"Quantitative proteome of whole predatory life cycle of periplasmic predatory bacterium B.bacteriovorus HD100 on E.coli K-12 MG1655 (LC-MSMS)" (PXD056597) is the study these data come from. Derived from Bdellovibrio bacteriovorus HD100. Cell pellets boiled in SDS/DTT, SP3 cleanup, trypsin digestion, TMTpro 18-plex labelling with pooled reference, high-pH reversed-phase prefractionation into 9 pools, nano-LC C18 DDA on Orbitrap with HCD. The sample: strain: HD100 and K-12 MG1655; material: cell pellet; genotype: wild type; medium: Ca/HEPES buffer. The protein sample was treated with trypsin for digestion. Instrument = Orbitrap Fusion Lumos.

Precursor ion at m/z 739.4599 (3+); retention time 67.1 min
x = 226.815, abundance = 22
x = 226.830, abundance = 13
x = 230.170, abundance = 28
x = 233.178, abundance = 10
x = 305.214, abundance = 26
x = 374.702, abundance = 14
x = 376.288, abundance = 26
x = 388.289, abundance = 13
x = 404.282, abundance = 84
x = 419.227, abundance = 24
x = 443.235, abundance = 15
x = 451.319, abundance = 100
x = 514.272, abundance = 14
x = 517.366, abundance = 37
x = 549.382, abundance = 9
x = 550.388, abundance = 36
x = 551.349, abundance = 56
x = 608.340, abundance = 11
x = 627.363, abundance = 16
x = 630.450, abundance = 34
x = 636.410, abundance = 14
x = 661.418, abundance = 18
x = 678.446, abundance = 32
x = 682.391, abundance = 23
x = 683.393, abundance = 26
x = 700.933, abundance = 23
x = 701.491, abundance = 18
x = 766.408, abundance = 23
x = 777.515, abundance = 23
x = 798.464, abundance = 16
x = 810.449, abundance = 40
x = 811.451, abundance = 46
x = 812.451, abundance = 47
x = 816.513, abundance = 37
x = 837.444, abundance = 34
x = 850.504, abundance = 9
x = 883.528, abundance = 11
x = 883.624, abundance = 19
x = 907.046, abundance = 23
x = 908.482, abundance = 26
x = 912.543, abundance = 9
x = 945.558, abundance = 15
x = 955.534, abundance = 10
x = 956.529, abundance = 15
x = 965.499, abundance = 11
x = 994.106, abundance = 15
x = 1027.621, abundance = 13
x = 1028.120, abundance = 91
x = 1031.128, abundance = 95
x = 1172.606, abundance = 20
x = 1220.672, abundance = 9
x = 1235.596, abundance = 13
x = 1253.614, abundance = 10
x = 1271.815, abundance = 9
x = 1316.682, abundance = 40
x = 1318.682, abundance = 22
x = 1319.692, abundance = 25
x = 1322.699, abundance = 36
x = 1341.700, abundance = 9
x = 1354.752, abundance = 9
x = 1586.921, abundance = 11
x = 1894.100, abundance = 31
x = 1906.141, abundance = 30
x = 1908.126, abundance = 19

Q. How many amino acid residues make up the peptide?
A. 12 residues long.

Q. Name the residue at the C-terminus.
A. K, lysine.

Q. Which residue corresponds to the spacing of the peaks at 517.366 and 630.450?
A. Spacing 113.084 -> leucine or isoleucine (L/I), residue mass 113.084.

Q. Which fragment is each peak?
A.
451.319  y1 +K[TMTpro]
883.624  y2 +K[TMTpro]
549.382  y4 2+ +TI
1271.815  y6 +SS
636.410  y6 2+
700.933  y7 2+ +E
1586.921  y9 +AD
850.504  y10 2+ +L
907.046  y11 2+ +L
404.282  b1 +[TMTpro]-V
517.366  b2 +L
630.450  b3 +L
701.491  b4 +A
816.513  b5 +D
945.558  b6 +E
1220.672  b9 +SST
883.528  b11 2+ +IK[TMTpro]
376.288  a1
305.214  tag ion

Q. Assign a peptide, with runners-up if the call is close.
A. [TMTpro]-VLLADESSTIK[TMTpro]K[TMTpro]
ID confidence: 99%
Other possibilities: nothing close

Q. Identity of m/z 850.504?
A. The peak at m/z 850.504 is assigned to y10 2+, which represents the last 10 residues (LADESSTIKK), charge 2+.